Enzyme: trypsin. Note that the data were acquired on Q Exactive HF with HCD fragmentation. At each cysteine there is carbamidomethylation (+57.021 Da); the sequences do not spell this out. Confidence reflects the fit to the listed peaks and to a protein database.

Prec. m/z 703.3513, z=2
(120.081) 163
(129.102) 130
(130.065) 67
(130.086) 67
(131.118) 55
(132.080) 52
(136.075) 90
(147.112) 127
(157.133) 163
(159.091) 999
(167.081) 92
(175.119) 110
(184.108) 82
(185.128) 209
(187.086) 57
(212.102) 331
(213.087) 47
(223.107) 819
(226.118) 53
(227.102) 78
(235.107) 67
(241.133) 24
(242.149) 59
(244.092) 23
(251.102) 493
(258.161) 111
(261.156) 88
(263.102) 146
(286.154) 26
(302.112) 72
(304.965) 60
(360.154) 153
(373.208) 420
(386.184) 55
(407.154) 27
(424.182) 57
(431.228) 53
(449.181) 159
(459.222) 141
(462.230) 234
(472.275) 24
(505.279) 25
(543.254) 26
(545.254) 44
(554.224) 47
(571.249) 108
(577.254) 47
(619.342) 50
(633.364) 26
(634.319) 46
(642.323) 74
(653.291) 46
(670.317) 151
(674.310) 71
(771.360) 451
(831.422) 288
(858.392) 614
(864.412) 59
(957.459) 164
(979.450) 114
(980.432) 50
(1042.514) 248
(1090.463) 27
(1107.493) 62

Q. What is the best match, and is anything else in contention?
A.
#1 SYIPNPDFVPEK (prob. 99%)

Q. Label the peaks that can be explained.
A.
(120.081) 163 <immonium F>
(129.102) 130 <y1-H2O>
(130.065) 67 <?>
(130.086) 67 <y1-NH3>
(131.118) 55 <?>
(132.080) 52 <?>
(136.075) 90 <immonium Y>
(147.112) 127 <y1>
(157.133) 163 <?>
(159.091) 999 <?>
(167.081) 92 <?>
(175.119) 110 <?>
(184.108) 82 <?>
(185.128) 209 <?>
(187.086) 57 <?>
(212.102) 331 <?>
(213.087) 47 <?>
(223.107) 819 <a2>
(226.118) 53 <?>
(227.102) 78 <?>
(235.107) 67 <?>
(241.133) 24 <?>
(242.149) 59 <?>
(244.092) 23 <?>
(251.102) 493 <b2>
(258.161) 111 <?>
(261.156) 88 <?>
(263.102) 146 <?>
(286.154) 26 <?>
(302.112) 72 <?>
(304.965) 60 <?>
(360.154) 153 <int. PDF>
(373.208) 420 <y3>
(386.184) 55 <?>
(407.154) 27 <?>
(424.182) 57 <int. PNPD>
(431.228) 53 <?>
(449.181) 159 <?>
(459.222) 141 <int. PDFV>
(462.230) 234 <?>
(472.275) 24 <y4>
(505.279) 25 <?>
(543.254) 26 <?>
(545.254) 44 <?>
(554.224) 47 <?>
(571.249) 108 <int. PNPDF>
(577.254) 47 <?>
(619.342) 50 <y5>
(633.364) 26 <?>
(634.319) 46 <?>
(642.323) 74 <?>
(653.291) 46 <?>
(670.317) 151 <int. PNPDFV>
(674.310) 71 <?>
(771.360) 451 <?>
(831.422) 288 <y7>
(858.392) 614 <?>
(864.412) 59 <?>
(957.459) 164 <?>
(979.450) 114 <?>
(980.432) 50 <?>
(1042.514) 248 <y9>
(1090.463) 27 <?>
(1107.493) 62 <?>
Likely co-fragmented peptide: FDWVSPPDGTER/2 at m/z 703.32, with y1 175.119, b2 263.102, b3 449.181, y4 462.230, y5 577.254, y6 674.310, y7 771.360, y8 858.392, y9 957.459